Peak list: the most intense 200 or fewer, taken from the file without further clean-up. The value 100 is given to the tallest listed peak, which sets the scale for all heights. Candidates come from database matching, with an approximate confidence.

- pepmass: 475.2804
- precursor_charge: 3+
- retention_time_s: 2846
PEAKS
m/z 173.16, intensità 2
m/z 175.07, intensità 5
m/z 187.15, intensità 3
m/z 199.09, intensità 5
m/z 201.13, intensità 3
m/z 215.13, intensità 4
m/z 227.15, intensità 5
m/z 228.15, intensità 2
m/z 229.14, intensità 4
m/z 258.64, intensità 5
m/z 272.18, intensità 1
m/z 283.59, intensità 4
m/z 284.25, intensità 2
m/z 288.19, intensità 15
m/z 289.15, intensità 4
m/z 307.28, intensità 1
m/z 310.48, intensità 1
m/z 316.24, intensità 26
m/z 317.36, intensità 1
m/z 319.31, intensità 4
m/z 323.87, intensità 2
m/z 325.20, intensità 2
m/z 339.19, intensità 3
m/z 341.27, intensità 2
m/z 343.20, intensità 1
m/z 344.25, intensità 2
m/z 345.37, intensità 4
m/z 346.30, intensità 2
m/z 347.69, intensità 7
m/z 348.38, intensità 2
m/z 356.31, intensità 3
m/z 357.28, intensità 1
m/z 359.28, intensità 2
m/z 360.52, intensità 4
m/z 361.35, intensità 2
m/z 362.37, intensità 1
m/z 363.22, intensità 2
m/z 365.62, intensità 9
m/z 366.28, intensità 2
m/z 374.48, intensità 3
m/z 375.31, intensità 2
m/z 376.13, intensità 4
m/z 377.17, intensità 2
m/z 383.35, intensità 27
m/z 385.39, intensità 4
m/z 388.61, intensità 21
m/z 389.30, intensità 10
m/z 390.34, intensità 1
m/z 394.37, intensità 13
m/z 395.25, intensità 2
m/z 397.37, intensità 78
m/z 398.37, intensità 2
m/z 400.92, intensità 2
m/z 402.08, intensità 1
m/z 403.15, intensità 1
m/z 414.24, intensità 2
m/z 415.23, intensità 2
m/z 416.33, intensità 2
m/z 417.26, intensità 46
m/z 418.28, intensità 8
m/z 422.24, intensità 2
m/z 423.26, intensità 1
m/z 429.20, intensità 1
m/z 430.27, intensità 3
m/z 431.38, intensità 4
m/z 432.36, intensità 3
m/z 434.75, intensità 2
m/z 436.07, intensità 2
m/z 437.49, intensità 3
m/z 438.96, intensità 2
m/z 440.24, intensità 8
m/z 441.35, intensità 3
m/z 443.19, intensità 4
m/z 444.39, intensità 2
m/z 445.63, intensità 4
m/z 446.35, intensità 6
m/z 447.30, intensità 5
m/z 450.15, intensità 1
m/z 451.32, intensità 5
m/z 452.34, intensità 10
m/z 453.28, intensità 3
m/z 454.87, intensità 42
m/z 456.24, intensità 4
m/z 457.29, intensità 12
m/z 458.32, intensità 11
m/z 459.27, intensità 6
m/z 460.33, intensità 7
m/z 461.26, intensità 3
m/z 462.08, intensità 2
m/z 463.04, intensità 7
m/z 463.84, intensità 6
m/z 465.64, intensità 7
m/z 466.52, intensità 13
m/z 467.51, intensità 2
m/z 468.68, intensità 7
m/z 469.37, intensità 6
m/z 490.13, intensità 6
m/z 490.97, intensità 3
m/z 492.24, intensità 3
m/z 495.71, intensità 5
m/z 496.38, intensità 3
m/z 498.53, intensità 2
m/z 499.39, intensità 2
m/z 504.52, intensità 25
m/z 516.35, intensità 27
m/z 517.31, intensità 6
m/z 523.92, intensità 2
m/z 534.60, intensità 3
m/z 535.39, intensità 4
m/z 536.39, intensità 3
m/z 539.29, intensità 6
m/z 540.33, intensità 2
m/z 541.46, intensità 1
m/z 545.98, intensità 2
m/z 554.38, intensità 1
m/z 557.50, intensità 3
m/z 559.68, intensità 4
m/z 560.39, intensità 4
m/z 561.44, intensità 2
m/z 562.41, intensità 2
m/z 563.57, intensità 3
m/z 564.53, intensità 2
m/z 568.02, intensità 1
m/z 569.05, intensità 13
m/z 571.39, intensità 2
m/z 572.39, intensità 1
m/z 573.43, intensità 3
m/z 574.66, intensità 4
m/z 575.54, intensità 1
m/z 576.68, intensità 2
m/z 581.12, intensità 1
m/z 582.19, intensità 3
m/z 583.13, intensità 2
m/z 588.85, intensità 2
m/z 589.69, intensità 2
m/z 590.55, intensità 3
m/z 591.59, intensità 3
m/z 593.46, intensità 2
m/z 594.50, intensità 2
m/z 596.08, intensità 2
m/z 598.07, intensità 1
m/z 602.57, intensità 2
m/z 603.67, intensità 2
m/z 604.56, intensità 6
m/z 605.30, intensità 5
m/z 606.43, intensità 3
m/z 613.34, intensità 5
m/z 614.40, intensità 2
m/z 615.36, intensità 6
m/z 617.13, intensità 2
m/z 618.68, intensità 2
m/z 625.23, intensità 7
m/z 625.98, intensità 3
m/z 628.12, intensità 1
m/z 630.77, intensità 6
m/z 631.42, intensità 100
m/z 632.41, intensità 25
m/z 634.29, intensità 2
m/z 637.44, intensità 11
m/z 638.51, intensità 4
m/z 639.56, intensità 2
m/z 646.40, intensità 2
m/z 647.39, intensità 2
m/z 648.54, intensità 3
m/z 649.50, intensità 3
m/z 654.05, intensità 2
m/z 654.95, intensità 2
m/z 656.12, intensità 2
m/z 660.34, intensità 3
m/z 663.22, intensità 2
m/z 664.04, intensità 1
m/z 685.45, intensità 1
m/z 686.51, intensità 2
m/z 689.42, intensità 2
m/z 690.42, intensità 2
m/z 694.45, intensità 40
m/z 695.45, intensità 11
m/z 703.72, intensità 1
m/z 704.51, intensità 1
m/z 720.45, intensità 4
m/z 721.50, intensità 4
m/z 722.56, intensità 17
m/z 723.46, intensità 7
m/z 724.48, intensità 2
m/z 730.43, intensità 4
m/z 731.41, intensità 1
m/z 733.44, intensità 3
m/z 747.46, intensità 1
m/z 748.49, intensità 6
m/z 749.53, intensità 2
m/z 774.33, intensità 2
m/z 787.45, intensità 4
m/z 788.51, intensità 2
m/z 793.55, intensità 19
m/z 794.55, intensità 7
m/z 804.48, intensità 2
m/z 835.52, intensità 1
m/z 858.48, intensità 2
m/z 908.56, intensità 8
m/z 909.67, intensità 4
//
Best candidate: KLNLPAGVDVEIR
Estimated probability: 0.99
Modifications: none
Elemental formula: C63H110N18O19
Theoretical neutral mass: 1422.8195 Da
Precursor mass error: -0.1 ppm
Intensity explained: 49%
Backbone bonds with an ion: 7 of 12
Precursor neutral mass: 1422.819 Da
Order not shown by the fragments: K1-N3, L4-A6, I12-R13
Identified fragments:
mz,ion
288.19,y2
417.26,y3
516.35,y4
631.42,y5
316.24,y5++
730.43,y6
365.62,y6++
787.45,y7
394.37,y7++
356.31,b3
637.44,b6
694.45,b7
793.55,b8
397.37,b8++
908.56,b9
454.87,b9++
504.52,b10++
569.05,b11++
452.34,b4-NH3
418.28,y3 iso1
453.28,b4-NH3 iso1
517.31,y4 iso1
632.41,y5 iso1
638.51,b6 iso1
695.45,b7 iso1
731.41,y6 iso1
788.51,y7 iso1
794.55,b8 iso1
909.67,b9 iso1

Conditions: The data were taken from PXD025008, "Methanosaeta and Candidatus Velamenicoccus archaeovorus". Experimental condition: run type: fraction series; organism: Methanosaeta and Candidatus Velamenicoccus archaeovorus (enrichment culture); material: cells; medium: methanogenic medium with limonene as carbon source; fraction: gel slice 10. Digestion: trypsin. Data were collected with CID fragmentation on LTQ Orbitrap Velos. Fragment tolerance: 0.5 m/z.